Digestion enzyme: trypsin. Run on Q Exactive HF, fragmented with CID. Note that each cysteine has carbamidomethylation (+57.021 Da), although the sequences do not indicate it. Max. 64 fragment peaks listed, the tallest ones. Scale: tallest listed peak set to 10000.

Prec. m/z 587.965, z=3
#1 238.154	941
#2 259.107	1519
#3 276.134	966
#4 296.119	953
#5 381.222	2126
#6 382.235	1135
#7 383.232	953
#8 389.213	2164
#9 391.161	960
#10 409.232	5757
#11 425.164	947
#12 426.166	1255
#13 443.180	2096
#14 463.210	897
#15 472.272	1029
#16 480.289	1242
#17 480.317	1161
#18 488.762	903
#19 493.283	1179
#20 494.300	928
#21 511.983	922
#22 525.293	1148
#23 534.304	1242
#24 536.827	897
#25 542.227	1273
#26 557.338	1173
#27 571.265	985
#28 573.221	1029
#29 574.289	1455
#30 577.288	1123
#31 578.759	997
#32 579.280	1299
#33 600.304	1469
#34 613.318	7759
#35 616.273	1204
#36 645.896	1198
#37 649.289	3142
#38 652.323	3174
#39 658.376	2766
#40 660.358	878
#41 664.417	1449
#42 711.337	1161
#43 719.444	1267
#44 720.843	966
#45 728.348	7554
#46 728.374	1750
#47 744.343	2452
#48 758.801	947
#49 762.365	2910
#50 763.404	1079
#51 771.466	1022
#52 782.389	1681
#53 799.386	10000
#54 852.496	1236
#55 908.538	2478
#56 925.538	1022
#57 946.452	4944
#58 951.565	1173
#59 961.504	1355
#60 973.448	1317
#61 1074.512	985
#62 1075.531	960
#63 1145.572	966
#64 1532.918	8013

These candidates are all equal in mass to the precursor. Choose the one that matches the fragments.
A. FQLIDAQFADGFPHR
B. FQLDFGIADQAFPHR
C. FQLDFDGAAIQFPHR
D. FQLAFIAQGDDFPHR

A, i.e. FQLIDAQFADGFPHR. How many b and y ions match? 8 for A, 3 for B, 3 for C and 3 for D.

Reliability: 99%
Fragment annotation: 259.107: b(2)-NH3; 276.134: b(2); 389.213: b(3); 391.161: internal FADG; 409.232: y(3); 600.304: b(5)-NH3; 613.318: y(5); 728.348: y(6); 799.386: y(7); 946.452: y(8); 1074.512: y(9)